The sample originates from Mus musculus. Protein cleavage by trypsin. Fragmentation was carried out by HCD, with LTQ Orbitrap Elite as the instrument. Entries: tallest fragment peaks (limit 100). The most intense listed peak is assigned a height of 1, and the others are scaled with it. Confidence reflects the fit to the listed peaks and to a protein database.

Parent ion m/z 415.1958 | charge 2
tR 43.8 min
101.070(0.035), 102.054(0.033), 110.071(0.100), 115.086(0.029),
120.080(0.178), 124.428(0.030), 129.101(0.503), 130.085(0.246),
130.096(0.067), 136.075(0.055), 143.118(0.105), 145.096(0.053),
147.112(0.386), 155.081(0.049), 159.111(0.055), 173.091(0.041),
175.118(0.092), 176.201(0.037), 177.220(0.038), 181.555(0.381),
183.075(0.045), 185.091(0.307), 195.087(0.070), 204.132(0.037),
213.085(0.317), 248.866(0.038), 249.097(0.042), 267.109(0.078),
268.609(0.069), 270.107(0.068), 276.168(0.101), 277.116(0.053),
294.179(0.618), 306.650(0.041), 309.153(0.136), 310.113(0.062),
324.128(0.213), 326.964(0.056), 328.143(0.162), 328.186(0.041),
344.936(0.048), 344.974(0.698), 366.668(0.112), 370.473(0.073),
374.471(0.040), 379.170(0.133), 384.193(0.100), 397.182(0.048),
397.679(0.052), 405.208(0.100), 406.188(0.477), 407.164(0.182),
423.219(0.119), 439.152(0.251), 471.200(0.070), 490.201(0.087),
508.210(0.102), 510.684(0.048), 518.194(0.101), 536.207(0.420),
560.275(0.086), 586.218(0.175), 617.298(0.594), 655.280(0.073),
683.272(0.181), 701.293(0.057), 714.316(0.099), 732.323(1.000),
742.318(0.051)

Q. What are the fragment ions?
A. 147.112 y1+ | 294.179 y2+ | 423.219 y3+ | 560.275 y4+ | 617.298 y5+ | 309.153 y5++ | 732.323 y6+ | 366.668 y6++ | 213.085 b2+ | 270.107 b3+ | 407.164 b4+ | 536.207 b5+ | 268.609 b5++ | 683.272 b6+ | 129.101 y1-H2O+ | 130.085 y1-NH3+ | 276.168 y2-H2O+ | 405.208 y3-H2O+ | 714.316 y6-H2O+ | 518.194 b5-H2O+ | 185.091 a2+ | 379.170 a4+ | 508.210 a5+ | 655.280 a6+ | 406.188 precursor-H2O++ | 195.087 internal-GH | 277.116 internal-EF | 310.113 internal-DGH | 324.128 internal-GHE | 439.152 internal-DGHE | 102.054 imm. E | 110.071 imm. H | 120.080 imm. F

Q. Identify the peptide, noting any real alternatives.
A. PDGHEFK
Conf.: near certain, 99%

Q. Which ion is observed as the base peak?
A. Ion: y6+. m/z: 732.323. Corresponds to the last 6 residues (DGHEFK), charge 1+.

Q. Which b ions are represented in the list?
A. b2, b3, b4, b5 and b6.

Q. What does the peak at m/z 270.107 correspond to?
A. The peak at m/z 270.107 belongs to b3+, i.e. the first 3 residues (PDG), charge 1+.

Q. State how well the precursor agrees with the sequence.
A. Error +0.5 ppm vs. calculated m/z 415.1956.